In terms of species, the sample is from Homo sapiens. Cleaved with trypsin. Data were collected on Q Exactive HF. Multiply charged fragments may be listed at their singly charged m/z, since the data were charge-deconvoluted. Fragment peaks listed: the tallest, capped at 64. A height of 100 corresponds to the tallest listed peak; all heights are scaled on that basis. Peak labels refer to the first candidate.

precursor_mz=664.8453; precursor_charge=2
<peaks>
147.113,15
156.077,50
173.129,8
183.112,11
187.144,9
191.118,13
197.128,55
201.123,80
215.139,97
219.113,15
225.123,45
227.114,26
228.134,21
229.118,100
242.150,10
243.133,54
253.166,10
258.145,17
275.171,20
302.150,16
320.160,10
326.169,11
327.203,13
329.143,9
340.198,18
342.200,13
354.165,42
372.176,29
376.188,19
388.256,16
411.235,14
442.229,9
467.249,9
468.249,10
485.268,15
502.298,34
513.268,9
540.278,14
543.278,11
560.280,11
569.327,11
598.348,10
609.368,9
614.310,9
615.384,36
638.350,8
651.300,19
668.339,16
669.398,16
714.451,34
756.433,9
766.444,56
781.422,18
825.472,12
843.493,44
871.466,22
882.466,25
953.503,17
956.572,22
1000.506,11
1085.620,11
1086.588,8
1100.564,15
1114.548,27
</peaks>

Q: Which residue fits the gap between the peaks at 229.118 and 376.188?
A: Delta = 147.070; match: phenylalanine (F) (residue mass 147.068).

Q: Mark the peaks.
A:
229.118: b2
201.123: a2
156.077: y1
227.114: y2
882.466: y8
376.188: b3
781.422: y7
340.198: y3
953.503: y9
302.150: int. FAT-H2O
668.339: y6
1100.564: y10
540.278: y5
411.235: y4
320.160: int. FAT
468.249: y9-H2O++
329.143: int. QEA
442.229: int. LQEA

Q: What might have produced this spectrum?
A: VEFATLQEALAH 99%